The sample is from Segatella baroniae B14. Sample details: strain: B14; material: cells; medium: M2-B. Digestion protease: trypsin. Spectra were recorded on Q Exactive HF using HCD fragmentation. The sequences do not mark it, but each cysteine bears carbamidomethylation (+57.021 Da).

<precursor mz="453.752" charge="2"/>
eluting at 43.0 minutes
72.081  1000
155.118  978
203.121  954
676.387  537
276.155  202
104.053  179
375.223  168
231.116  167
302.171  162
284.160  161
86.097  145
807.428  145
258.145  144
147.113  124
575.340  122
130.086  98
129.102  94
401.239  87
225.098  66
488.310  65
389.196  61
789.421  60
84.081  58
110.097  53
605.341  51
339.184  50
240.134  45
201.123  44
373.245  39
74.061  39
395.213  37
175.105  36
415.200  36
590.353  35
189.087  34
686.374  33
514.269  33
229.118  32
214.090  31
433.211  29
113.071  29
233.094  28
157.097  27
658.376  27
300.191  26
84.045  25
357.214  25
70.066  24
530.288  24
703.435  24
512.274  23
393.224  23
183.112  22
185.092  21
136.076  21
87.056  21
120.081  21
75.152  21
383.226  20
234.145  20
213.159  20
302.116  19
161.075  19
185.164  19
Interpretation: VMTSLVEK
Confidence in the match: 99%
Lower-ranked matches: none found
Bond coverage: 7 of 7
Protein: Dipeptidase (PBR_2039, D8DWK5)
Residues: 121-128
Interpreted peaks:
72.081,immonium V
74.061,immonium T
84.045,immonium E-H2O
84.081,immonium K-NH3
86.097,immonium L/I
104.053,immonium M
129.102,y1-H2O
130.086,y1-NH3
147.113,y1
183.112,internal SL-H2O
185.164,internal LV-CO
189.087,internal TS
201.123,internal SL
203.121,a2
213.159,internal LV
229.118,internal VE
231.116,b2
233.094,internal MT
258.145,y2-H2O
276.155,y2
284.160,internal TSL-H2O
300.191,internal SLV
302.171,internal TSL
357.214,y3-H2O
375.223,y3
395.213,y7-H2O^2+
401.239,internal TSLV
433.211,internal MTSL
488.310,y4
514.269,b5-H2O
575.340,y5
658.376,y6-H2O
676.387,y6
789.421,y7-H2O
807.428,y7